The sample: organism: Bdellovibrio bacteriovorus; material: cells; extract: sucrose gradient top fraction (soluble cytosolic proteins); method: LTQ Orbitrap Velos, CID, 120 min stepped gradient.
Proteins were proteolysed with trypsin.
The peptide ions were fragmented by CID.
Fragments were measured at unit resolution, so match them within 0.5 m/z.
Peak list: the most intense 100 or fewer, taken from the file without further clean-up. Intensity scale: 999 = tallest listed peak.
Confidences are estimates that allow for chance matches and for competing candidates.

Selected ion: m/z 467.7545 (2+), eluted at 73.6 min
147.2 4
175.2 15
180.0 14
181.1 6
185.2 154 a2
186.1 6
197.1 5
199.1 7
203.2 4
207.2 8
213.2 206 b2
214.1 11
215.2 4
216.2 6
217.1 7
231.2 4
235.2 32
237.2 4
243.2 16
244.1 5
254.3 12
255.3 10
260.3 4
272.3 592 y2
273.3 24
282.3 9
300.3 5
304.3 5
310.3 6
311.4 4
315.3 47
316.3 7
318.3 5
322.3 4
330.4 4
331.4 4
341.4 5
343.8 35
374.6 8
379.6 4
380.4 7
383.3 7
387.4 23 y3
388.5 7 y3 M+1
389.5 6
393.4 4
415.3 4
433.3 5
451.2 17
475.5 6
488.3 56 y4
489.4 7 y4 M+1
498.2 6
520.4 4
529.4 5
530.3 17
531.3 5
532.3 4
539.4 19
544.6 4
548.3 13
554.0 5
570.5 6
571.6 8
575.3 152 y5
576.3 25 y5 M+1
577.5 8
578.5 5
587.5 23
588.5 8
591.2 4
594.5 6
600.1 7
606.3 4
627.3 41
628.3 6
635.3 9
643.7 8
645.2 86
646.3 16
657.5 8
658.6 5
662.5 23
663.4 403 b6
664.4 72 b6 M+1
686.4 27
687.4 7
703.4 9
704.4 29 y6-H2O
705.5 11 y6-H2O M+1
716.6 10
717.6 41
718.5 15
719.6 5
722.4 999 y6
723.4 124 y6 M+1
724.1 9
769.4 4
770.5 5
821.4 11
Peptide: LVFSTDPR (99%)
Mods: none | Formula: C42H67N11O13 | Theoretical neutral mass: 933.4920 Da | Precursor mass error: +2.6 ppm | Intensity explained: 76% | Bond coverage: 5 of 7 | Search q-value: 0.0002 | Species: Bdellovibrio bacteriovorus | Measured neutral mass: 933.494 Da